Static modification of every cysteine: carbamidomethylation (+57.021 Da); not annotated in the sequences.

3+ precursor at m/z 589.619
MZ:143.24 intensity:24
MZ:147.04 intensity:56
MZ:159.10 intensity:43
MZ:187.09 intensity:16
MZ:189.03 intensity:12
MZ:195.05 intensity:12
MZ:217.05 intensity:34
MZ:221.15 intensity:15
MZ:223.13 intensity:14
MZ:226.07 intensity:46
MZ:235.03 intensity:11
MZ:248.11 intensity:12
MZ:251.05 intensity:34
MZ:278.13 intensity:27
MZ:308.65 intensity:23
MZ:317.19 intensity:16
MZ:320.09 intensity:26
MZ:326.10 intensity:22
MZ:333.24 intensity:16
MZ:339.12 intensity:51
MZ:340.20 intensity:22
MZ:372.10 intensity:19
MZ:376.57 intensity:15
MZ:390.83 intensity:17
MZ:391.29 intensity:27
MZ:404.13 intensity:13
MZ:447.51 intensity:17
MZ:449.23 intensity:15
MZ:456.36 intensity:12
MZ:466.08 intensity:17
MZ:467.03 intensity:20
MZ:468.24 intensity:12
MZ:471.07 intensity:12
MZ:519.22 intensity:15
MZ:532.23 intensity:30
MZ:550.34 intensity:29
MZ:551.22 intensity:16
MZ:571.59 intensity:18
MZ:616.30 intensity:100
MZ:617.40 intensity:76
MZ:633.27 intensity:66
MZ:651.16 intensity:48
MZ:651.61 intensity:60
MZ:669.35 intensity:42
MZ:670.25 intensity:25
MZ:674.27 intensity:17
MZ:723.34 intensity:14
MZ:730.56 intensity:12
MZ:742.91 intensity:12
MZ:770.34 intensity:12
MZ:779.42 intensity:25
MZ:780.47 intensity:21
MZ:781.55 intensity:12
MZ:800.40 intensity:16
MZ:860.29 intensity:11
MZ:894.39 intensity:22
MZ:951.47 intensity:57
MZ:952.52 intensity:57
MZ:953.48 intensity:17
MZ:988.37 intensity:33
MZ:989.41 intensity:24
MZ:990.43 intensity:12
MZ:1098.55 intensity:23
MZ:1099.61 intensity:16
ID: HLDTTTFGDYPQIMK
Confidence: 0.99
Elemental formula: C79H119N19O25S; Theoretical neutral mass: 1765.8345 Da; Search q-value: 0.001; Specificity: one end was not made by the enzyme
Identified fragments: y1 147.04, a2 223.13, b2 251.05, y2 278.13, y5^2 308.65, y3 391.29, b4-H2O 449.23, y4 519.22, y5 616.30, y11^2 651.16, b6 669.35, y6 779.42, y7 894.39, y8 951.47, b9 988.37, b9+i 989.41, y9 1098.55, y9+i 1099.61

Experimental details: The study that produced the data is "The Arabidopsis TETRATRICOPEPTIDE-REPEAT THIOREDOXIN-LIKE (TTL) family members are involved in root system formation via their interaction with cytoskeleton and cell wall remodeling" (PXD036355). The sample derives from Arabidopsis thaliana. Conditions of this sample: material: seedlings (2-week-old); extract: anti-GFP immunoprecipitate. Enzyme used for proteolysis: trypsin. Which instrument? Orbitrap Fusion. Fragment m/z values are accurate only to about 0.5.